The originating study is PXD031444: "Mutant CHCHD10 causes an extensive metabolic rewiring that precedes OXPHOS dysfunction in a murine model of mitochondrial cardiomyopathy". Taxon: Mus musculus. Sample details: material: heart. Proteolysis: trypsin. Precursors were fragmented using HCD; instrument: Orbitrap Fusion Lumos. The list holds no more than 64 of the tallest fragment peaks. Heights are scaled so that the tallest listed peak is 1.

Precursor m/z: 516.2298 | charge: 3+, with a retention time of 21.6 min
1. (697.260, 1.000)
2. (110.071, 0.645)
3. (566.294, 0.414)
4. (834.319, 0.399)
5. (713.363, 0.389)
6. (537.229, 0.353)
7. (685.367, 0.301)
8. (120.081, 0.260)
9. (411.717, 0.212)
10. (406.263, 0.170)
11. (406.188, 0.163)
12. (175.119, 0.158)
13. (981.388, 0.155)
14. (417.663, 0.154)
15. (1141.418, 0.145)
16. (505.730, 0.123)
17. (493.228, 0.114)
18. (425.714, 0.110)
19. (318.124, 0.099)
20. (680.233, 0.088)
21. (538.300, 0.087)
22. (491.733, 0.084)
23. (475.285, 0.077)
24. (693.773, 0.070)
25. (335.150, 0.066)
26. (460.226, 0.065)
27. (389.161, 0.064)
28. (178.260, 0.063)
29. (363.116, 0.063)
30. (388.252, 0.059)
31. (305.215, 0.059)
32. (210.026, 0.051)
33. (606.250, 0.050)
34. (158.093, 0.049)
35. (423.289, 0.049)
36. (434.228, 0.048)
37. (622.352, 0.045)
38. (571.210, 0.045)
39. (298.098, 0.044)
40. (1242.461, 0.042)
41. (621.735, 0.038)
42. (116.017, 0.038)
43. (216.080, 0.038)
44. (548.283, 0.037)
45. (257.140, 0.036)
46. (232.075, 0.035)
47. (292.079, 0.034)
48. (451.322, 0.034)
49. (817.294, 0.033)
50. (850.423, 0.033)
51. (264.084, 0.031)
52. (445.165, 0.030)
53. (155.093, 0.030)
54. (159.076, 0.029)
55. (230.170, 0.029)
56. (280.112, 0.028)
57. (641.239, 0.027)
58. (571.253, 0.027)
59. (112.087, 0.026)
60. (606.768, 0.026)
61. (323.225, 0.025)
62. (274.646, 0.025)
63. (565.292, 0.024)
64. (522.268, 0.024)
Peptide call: (+304.21)-TC(+57.02)FHC(+57.02)MAC(+57.02)R (confident, 99%)
Mods: a TMTpro tag on the N-terminus, carbamidomethylation on C2, carbamidomethylation on C5 and carbamidomethylation on C8
Error: +2.7 ppm
Explained intensity: 80%
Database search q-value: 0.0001
From protein: Cysteine and glycine-rich protein 3 (Csrp3, P50462)
Order not fixed by the main ion series: none
Ion assignments:
1. (697.260, 1.000) = y5
2. (110.071, 0.645) = immonium H
3. (566.294, 0.414) = b2
4. (834.319, 0.399) = y6
5. (713.363, 0.389) = b3
6. (537.229, 0.353) = y4
7. (685.367, 0.301) = a3
8. (120.081, 0.260) = immonium F
9. (411.717, 0.212) = unassigned
10. (406.263, 0.170) = b1
11. (406.188, 0.163) = y3
12. (175.119, 0.158) = y1
13. (981.388, 0.155) = y7
14. (417.663, 0.154) = y6 2+
15. (1141.418, 0.145) = y8
16. (505.730, 0.123) = b5 2+
17. (493.228, 0.114) = unassigned
18. (425.714, 0.110) = b4 2+
19. (318.124, 0.099) = y2-NH3
20. (680.233, 0.088) = y5-NH3
21. (538.300, 0.087) = a2
22. (491.733, 0.084) = unassigned
23. (475.285, 0.077) = unassigned
24. (693.773, 0.070) = unassigned
25. (335.150, 0.066) = y2
26. (460.226, 0.065) = unassigned
27. (389.161, 0.064) = y3-NH3
28. (178.260, 0.063) = unassigned
29. (363.116, 0.063) = internal-C(+57.02)MA
30. (388.252, 0.059) = unassigned
31. (305.215, 0.059) = intact tag
32. (210.026, 0.051) = unassigned
33. (606.250, 0.050) = unassigned
34. (158.093, 0.049) = y1-NH3
35. (423.289, 0.049) = unassigned
36. (434.228, 0.048) = unassigned
37. (622.352, 0.045) = unassigned
38. (571.210, 0.045) = y8 2+
39. (298.098, 0.044) = internal-HC(+57.02)
40. (1242.461, 0.042) = unassigned
41. (621.735, 0.038) = unassigned
42. (116.017, 0.038) = unassigned
43. (216.080, 0.038) = unassigned
44. (548.283, 0.037) = b2-H2O
45. (257.140, 0.036) = unassigned
46. (232.075, 0.035) = internal-AC(+57.02)
47. (292.079, 0.034) = internal-C(+57.02)M
48. (451.322, 0.034) = unassigned
49. (817.294, 0.033) = y6-NH3
50. (850.423, 0.033) = b4
51. (264.084, 0.031) = internal-C(+57.02)M-CO
52. (445.165, 0.030) = internal-C(+57.02)FH
53. (155.093, 0.030) = unassigned
54. (159.076, 0.029) = unassigned
55. (230.170, 0.029) = unassigned
56. (280.112, 0.028) = unassigned
57. (641.239, 0.027) = unassigned
58. (571.253, 0.027) = b6 2+
59. (112.087, 0.026) = immonium R-NH3
60. (606.768, 0.026) = b7 2+
61. (323.225, 0.025) = unassigned
62. (274.646, 0.025) = unassigned
63. (565.292, 0.024) = unassigned
64. (522.268, 0.024) = unassigned